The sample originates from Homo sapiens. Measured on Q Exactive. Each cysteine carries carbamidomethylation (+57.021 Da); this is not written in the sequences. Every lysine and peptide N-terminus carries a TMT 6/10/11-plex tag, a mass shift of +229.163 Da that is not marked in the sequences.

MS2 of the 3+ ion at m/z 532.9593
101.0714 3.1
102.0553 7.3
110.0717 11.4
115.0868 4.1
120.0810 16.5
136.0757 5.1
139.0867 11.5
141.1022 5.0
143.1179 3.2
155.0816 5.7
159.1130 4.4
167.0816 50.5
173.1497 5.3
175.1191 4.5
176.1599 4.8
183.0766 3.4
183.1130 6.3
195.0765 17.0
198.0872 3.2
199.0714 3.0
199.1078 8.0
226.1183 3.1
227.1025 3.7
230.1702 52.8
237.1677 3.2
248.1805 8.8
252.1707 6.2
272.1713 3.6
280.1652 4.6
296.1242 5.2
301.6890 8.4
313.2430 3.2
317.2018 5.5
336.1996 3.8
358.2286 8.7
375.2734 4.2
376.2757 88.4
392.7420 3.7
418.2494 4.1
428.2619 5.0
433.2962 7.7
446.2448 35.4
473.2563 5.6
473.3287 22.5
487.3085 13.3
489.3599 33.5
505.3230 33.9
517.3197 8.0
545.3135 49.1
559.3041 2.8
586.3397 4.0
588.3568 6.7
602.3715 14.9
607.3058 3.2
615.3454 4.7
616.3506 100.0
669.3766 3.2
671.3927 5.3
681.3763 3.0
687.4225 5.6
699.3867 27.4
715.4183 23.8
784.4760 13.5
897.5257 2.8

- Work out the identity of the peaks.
  y1 +K	376.28
y2 +E	505.32
y3 +P	602.37
y3++	301.69
b1 +S	317.20
b2 +E	446.24
b3 +V	545.31
b4 +A	616.35
b5 +V	715.42
y2-H2O	487.31
y4-H3PO4	671.39
y4-H3PO4++	336.20
y5-H3PO4	784.48
y5-H3PO4++	392.74
b7-H3PO4	897.53
a2	418.25
a3	517.32
a4	588.36
a5	687.42
internal PE-CO	199.11
internal PE	227.10
immonium E	102.06
intact tag	230.17

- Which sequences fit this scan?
  SEVAVLS(ph)PEK
Reliability: almost certain
Other possibilities: none in contention

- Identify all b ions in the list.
  b1, b2, b3, b4 and b5.

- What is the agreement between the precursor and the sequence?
  Compared with the calculated m/z (532.9599), the error amounts to -1.0 ppm.

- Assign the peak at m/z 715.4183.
  The peak at m/z 715.4183 comes from b5, that is, the first 5 residues (SEVAV), charge 1+.